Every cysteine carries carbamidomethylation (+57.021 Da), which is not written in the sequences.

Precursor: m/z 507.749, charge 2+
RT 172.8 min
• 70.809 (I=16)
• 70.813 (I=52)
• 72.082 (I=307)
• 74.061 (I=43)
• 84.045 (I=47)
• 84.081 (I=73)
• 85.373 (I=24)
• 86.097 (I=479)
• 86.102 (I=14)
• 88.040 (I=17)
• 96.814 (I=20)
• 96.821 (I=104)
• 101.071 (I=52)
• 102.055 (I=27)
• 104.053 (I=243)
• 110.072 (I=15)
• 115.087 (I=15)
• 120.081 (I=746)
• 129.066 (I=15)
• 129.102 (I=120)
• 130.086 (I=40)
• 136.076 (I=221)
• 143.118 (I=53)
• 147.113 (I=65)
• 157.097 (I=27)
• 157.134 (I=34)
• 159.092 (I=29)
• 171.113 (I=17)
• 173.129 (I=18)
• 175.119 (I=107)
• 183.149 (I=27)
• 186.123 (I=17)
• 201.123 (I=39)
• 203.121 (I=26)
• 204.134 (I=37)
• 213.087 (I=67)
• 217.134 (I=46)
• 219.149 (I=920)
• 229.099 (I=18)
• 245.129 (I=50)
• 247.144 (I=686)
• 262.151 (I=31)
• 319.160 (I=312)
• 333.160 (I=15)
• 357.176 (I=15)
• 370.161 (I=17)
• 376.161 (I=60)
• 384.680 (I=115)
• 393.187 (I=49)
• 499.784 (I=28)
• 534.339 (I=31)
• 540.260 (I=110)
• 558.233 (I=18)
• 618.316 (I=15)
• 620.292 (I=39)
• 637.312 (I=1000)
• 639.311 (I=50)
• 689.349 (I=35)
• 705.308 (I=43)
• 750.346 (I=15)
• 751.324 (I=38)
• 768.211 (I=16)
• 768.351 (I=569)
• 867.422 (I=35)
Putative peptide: FVMPFMSR [0.99]
PTMs: none
Molecular formula: C47H71N11O10S2
Monoisotopic mass: 1013.4827 Da
Explained intensity: 72%
Bonds covered: 7 of 7
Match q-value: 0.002
Matched peaks: 175.12 -> y1 | 262.15 -> y2 | 393.19 -> y3 | 540.26 -> y4 | 637.31 -> y5 | 319.16 -> y5(2+) | 768.35 -> y6 | 384.68 -> y6(2+) | 867.42 -> y7 | 247.14 -> b2 | 376.16 -> y3-17 | 750.35 -> y6-18 | 751.32 -> y6-17 | 219.15 -> a2 | 217.13 -> int PF-28 | 229.10 -> int MP | 245.13 -> int PF | 72.08 -> Imm-V | 104.05 -> Imm-M | 120.08 -> Imm-F

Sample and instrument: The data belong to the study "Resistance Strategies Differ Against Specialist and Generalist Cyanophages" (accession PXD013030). Recorded for this sample: organism: Synechococcus; treatment: uninfected. Peptides were produced with trypsin as the protease. Mass spectrometer: Q Exactive. Fragmentation method: HCD.